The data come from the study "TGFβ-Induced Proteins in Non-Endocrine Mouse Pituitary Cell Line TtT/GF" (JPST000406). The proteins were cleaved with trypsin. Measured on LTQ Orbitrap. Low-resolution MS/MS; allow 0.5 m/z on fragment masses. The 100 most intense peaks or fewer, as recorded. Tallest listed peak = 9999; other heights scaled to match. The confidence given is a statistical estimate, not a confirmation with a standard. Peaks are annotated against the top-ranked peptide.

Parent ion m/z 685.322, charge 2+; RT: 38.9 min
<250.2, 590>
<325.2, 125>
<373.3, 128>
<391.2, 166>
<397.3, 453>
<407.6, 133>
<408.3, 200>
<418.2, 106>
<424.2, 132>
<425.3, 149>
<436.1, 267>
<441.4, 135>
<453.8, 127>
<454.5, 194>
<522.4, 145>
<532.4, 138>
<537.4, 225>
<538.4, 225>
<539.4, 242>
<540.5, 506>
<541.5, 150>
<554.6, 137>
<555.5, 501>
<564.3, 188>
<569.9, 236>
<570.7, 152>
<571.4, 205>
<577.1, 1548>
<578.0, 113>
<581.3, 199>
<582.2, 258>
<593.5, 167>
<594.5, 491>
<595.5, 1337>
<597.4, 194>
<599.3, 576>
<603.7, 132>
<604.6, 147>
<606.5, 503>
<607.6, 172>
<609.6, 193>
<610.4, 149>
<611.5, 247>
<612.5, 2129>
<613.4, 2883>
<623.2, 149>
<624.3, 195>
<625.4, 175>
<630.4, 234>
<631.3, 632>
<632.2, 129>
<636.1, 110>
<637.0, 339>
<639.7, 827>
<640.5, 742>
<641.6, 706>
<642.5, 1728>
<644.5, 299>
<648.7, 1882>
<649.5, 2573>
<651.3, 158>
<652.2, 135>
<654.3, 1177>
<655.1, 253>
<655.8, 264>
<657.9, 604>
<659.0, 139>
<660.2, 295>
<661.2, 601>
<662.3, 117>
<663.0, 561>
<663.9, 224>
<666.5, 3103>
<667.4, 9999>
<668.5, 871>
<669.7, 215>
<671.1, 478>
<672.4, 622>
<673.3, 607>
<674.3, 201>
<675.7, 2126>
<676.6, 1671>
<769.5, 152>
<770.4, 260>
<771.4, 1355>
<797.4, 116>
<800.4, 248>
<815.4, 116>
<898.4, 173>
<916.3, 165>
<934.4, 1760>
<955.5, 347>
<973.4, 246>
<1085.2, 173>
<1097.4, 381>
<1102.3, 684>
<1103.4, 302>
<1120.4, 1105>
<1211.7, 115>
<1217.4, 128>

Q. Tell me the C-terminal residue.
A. Lysine (K)

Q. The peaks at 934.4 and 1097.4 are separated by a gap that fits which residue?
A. The gap comes to 163.0. The residue that fits is tyrosine (Y), residue mass 163.1.

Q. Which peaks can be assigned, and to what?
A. 250.2 = y2 +PK(+6), 397.3 = y3 +F, 555.5 = y5 +TG, 771.4 = y7 +SE, 934.4 = y8 +Y, 1097.4 = y9 +Y, 599.3 = b5, 973.4 = b9, 1120.4 = b10 +F, 582.2 = b5-NH3, 955.5 = b9-H2O, 1102.3 = b10-H2O, 408.3 = a4

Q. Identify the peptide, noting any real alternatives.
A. GTNYYSETGFPK(+6)
Certainty: 99%

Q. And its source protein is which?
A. Tetraspanin-6 (Tspan6, O70401), residues 164 to 175.

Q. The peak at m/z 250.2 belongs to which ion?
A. m/z 250.2, ion y2, the last 2 residues (PK), charge 1+.

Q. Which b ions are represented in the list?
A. b5, b9 and b10.